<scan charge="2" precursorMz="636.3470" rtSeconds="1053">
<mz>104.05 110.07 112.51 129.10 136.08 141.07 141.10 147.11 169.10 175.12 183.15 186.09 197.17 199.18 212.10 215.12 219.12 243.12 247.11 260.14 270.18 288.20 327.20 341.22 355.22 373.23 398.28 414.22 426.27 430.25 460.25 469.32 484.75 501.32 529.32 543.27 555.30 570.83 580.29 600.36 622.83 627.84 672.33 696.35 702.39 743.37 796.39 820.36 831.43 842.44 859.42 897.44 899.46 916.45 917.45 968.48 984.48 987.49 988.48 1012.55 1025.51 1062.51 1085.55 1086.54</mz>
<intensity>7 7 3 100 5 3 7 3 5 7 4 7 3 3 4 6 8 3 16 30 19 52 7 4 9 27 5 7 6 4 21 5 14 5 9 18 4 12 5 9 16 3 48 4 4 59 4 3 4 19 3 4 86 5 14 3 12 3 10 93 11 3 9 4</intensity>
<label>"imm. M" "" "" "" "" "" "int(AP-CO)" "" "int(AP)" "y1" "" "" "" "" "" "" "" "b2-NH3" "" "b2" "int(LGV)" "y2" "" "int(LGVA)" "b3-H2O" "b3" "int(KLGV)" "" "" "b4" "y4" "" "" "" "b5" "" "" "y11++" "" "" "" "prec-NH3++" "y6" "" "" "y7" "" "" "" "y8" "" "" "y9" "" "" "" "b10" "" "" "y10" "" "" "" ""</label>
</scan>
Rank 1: MKLGVAPDGDLR [very high]
Modifications: none; Molecular formula: C54H94N16O17S; Monoisotopic mass: 1270.6704 Da; Explained intensity: 60%; Bond coverage: 9 of 11; From protein: Urocanate hydratase (hutU, A0A8S0W209); Location: 238-249; Organism: Acididesulfobacillus acetoxydans

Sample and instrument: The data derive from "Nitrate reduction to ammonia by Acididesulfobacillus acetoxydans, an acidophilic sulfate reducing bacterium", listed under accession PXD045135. Sample from Acididesulfobacillus acetoxydans. Recorded for this sample: strain: DSM 29876; material: cells; medium: anoxic basal medium with glycerol and yeast extract; time: mid-exponential phase; treatment: nitrate as electron acceptor (20 mM nitrate). Digestion of the proteins employed trypsin. Data were collected with HCD fragmentation on Orbitrap Exploris 480.